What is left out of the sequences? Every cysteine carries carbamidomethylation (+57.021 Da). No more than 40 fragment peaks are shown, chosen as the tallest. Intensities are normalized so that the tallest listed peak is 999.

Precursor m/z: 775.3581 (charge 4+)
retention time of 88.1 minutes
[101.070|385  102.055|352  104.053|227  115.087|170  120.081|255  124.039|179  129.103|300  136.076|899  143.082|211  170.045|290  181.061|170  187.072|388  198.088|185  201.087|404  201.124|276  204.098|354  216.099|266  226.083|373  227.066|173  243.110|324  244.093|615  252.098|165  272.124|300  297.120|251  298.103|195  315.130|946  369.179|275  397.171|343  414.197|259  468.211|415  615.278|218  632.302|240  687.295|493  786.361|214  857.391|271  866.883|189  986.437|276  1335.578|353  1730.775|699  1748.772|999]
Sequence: QDAVAFMEAVKEDAQDIAAEAAYNQSQNA, probability 60%
Marked peaks:
| m/z | ion |
|---|---|
| 101.070 | a1 |
| 102.055 | Imm-E |
| 104.053 | Imm-M |
| 115.087 | int(AA-CO) |
| 120.081 | Imm-F |
| 136.076 | Imm-Y |
| 143.082 | int(AA) |
| 187.072 | y2-NH3 |
| 201.087 | int(EA) |
| 204.098 | y2 |
| 216.099 | a2 |
| 226.083 | b2-H2O |
| 227.066 | b2-NH3 |
| 243.110 | int(NQ) |
| 244.093 | b2 |
| 272.124 | int(AAE) |
| 297.120 | b3-H2O |
| 298.103 | b3-NH3 |
| 315.130 | b3 |
| 397.171 | b4-NH3 |
| 414.197 | b4 |
| 468.211 | b5-NH3 |
| 615.278 | b6-NH3 |
| 632.302 | b6 |
| 1730.775 | b16-H2O |
| 1748.772 | b16 |

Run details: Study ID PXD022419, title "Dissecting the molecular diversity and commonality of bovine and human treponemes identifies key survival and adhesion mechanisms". Recorded for this sample: material: cell pellet. Proteins were digested with trypsin. Which instrument? Q Exactive.